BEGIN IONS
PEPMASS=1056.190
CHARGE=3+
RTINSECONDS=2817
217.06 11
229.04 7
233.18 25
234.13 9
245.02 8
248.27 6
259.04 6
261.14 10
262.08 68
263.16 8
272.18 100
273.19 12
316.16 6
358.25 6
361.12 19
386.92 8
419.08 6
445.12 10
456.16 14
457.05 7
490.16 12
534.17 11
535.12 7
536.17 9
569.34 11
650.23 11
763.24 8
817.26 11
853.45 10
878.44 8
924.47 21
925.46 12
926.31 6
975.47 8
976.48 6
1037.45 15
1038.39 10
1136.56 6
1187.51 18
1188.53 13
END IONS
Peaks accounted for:
mz,ion
248.27,y2+ +TK
456.16,y4+ +HA
229.04,y4++
569.34,y5+ +L
853.45,y8+ +ANV
924.47,y9+ +A
1037.45,y10+ +I
1136.56,y11+ +V
534.17,y16+++
262.08,b2+ +FN
361.12,b3+ +V
490.16,b4+ +E
245.02,b2-NH3+
975.47,a9+
925.46,y9+ isotope
1038.39,y10+ isotope
Peptide matches:
* FNVEEPASEQHIDAGGYDAVIAANVLHATK 0.90
Explained intensity: 42%
Bonds covered: 11 of 29
Protein: Polyketide synthase PksR (pksR, O31784)
Measured neutral mass: 3165.548 Da

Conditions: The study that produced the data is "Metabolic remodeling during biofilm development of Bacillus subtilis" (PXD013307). Source organism: Bacillus subtilis subsp. subtilis NCIB 3610 = ATCC 6051 = DSM 10. Experimental condition: strain: NCIB 3610; material: pellicle biofilm cells; time: 28 h. Digestion protease: trypsin. MS2 fragmentation method: HCD. MS2 resolution: low (0.5 m/z tolerance).